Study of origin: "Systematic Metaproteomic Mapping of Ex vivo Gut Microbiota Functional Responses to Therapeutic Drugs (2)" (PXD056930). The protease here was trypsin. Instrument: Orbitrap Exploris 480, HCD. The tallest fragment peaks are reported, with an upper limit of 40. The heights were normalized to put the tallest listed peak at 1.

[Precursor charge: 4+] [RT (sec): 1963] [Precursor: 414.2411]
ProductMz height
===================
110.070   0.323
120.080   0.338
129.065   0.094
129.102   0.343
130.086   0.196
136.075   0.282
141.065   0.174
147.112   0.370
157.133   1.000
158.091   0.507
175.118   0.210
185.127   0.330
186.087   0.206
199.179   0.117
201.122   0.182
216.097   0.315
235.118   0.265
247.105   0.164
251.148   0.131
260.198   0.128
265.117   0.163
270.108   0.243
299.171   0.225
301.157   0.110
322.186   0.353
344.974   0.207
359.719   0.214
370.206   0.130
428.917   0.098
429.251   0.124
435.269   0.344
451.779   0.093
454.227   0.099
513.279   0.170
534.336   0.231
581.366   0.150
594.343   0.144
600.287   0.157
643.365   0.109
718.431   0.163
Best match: AINAPGDLAIHAHLLK, probability 99%
Mods: none | Monoisotopic mass: 1652.9362 Da | Share of listed intensity explained: 53% | Backbone bonds with an ion: 8 of 15 | Observed mass: 1652.935 Da | Termini: one end was not made by the enzyme | Order not fixed by the main ion series: A1-I2, G6-L8, A9-I10, H11-L14
Fragment matches:
m/z 110.070: imm H
m/z 129.102: y1-H2O
m/z 130.086: y1-NH3
m/z 147.112: y1
m/z 157.133: a2
m/z 185.127: b2
m/z 260.198: y2
m/z 270.108: int PGD
m/z 299.171: b3
m/z 322.186: int AIH
m/z 359.719: y6²⁺
m/z 370.206: b4
m/z 428.917: y12³⁺
m/z 429.251: y12³⁺+i
m/z 435.269: int LAIH
m/z 451.779: y8²⁺
m/z 454.227: int PGDLA
m/z 594.343: y11²⁺
m/z 718.431: y6